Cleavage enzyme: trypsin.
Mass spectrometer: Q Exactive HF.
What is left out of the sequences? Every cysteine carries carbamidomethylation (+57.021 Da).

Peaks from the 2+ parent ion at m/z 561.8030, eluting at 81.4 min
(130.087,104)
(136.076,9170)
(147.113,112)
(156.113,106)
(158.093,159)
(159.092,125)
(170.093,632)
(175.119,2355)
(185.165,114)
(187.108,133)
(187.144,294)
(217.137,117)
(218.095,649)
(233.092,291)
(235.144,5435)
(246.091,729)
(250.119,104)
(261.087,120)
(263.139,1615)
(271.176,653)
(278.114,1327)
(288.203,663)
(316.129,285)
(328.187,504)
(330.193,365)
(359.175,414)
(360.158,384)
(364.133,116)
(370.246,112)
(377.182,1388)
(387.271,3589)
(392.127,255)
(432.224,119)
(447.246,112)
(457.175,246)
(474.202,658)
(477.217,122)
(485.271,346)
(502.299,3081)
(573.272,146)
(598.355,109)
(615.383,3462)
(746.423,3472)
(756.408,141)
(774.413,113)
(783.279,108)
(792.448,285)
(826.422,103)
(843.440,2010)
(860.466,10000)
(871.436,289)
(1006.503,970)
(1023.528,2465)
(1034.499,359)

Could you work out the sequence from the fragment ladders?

Precursor: m/z 561.8030; charge: 2+; neutral mass: 1121.591 Da.

y ions, from the C-terminus, starting at water plus a proton (19.018):
y1 175.119: +156.101 = R
y2 288.203: +113.084 = L/I
y3 387.271: +99.068 = V
y4 502.299: +115.028 = D
y5 615.383: +113.084 = L/I
y6 746.423: +131.040 = M
y7 860.466: +114.043 = N
y8 1023.528: +163.062 = Y
From: last y ion; to: whole peptide (MH+); difference: 99.07 = V

b ions in order from the N-terminus, measured from a proton (1.007):
b2 263.139: +262.132 = a gap that may be V + Y (this step gives no order)
b3 377.182: +114.043 = N

With a calculated mass of 1121.590 Da, VYNMIDVLR is the matched peptide. These steps cannot tell L from I.

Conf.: 99%
Identified fragments: 136.076 imm. Y | 158.093 y(1)-NH3 | 175.119 y(1) | 218.095 NM-CO internal | 235.144 a(2) | 246.091 NM internal | 250.119 YN-CO internal | 263.139 b(2) | 271.176 y(2)-NH3 | 278.114 YN internal | 288.203 y(2) | 328.187 IDV internal | 359.175 b(3)-H2O | 360.158 b(3)-NH3 | 370.246 y(3)-NH3 | 377.182 b(3) | 387.271 y(3) | 474.202 NMID internal | 485.271 y(4)-NH3 | 502.299 y(4) | 598.355 y(5)-NH3 | 615.383 y(5) | 746.423 y(6) | 843.440 y(7)-NH3 | 860.466 y(7) | 1006.503 y(8)-NH3 | 1023.528 y(8)